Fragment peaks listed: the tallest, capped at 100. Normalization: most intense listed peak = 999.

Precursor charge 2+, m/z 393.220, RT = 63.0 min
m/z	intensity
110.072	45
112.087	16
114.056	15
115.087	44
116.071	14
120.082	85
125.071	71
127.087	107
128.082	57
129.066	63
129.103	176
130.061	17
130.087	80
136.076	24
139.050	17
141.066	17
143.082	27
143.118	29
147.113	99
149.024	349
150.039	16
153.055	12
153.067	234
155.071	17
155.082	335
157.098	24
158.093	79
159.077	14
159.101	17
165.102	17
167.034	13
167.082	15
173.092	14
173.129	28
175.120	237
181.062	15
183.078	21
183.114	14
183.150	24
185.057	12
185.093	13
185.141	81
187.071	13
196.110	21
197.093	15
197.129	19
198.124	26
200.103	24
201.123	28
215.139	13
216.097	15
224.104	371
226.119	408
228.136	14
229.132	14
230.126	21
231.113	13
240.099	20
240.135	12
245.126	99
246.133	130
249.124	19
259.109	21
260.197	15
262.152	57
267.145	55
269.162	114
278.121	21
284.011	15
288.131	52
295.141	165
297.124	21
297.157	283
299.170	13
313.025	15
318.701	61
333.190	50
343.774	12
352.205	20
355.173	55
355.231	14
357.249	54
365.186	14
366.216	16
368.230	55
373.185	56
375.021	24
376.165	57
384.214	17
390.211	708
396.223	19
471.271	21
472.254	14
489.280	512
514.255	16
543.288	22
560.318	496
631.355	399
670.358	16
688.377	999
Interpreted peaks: 175.12 y1 | 262.15 y2 | 333.19 y3 | 390.21 y4 | 489.28 y5 | 560.32 y6 | 631.36 y7 | 688.38 y8 | 155.08 b2 | 226.12 b3 | 297.16 b4 | 396.22 b5 | 158.09 y1-17 | 245.13 y2-17 | 373.19 y4-17 | 471.27 y5-18 | 472.25 y5-17 | 543.29 y6-17 | 127.09 a2 | 198.12 a3 | 269.16 a4 | 368.23 a5 | 384.21 parent-18^2 | 115.09 internal AA-28 | 129.07 internal GA | 129.10 internal VG-28 | 141.07 internal AS-18 | 143.08 internal AA | 157.10 internal VG | 159.08 internal AS | 200.10 internal GAA | 216.10 internal GAS | 228.14 internal AVG | 299.17 internal GAAV | 112.09 imm(R-17)
Ranked matches:
#1 PGAAVGASR [near certain]
Molecular formula: C32H56N12O11
Share of listed intensity explained: 66%
Bond coverage: 8 of 8
From protein: ATPase family gene 2 protein homolog B (AFG2B, Q9BVQ7)
Position in protein: 81-89
Taxon: Homo sapiens
Precursor neutral mass: 784.425 Da

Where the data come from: The material is from Homo sapiens. Acquired with HCD fragmentation.